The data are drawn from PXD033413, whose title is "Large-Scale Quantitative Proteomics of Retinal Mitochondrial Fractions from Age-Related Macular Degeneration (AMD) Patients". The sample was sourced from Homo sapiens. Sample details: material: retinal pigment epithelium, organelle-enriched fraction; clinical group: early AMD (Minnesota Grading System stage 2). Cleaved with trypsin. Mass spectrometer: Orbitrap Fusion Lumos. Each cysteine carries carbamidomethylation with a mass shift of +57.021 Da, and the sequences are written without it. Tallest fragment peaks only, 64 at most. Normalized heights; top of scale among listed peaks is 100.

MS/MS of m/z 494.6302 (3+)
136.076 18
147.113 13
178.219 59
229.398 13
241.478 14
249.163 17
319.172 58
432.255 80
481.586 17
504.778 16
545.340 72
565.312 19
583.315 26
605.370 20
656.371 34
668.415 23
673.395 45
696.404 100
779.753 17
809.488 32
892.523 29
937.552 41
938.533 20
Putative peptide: ERPLSLLQLLGSR
Est. probability: 0.99
Modifications: none
Error: -2.6 ppm
Intensity explained: 68%
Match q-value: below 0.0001
Source protein: Solute carrier family 2, facilitated glucose transporter member 4 (SLC2A4, P14672)
Residues: 270-282
Observed mass: 1480.869 Da
Matched peaks: y(3) (319.17), y(4) (432.26), y(5) (545.34), y(6) (673.40), b(5) (583.32), b(6) (696.40), b(7) (809.49), b(8) (937.55), y(6)-NH3 (656.37), y(12)-NH3++ (668.42), b(5)-H2O (565.31)